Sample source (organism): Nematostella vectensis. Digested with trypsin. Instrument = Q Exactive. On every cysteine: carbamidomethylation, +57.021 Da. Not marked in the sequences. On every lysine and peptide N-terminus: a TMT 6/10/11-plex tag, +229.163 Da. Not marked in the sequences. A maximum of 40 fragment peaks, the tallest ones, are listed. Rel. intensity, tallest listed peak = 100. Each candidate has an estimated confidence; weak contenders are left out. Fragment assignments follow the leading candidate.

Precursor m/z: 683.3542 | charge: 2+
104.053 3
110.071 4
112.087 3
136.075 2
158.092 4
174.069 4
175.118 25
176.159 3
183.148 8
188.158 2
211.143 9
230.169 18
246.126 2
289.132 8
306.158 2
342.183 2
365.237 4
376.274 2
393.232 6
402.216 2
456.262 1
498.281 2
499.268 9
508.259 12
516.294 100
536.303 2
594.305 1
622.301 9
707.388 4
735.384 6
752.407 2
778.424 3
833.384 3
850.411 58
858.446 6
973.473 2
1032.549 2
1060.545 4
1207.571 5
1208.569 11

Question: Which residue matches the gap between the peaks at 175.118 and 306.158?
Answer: Subtraction gives 131.040, which matches the residue mass of methionine (M) (131.040).

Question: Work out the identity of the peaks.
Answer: 175.118: y1, 306.158: y2, 516.294: y4, 858.446: y7, 973.473: y8, 393.232: b1, 508.259: b2, 622.301: b3, 735.384: b4, 850.411: b5, 1060.545: b7, 158.092: y1-NH3, 289.132: y2-NH3, 402.216: y3-NH3, 498.281: y4-H2O, 499.268: y4-NH3, 833.384: b5-NH3, 365.237: a1, 594.305: a3, 707.388: a4, 1032.549: a7, 183.148: int(PL-CO), 211.143: int(PL), 342.183: int(PLM), 104.053: M immonium, 112.087: R-NH3 immonium, 136.075: Y immonium, 230.169: whole tag

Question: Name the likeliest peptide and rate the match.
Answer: YDNLDPLMR, probability 99%

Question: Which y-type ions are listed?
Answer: y1, y2, y4, y7 and y8.

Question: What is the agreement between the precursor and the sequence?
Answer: Referenced to the computed m/z of 683.3553, the error is -1.7 ppm.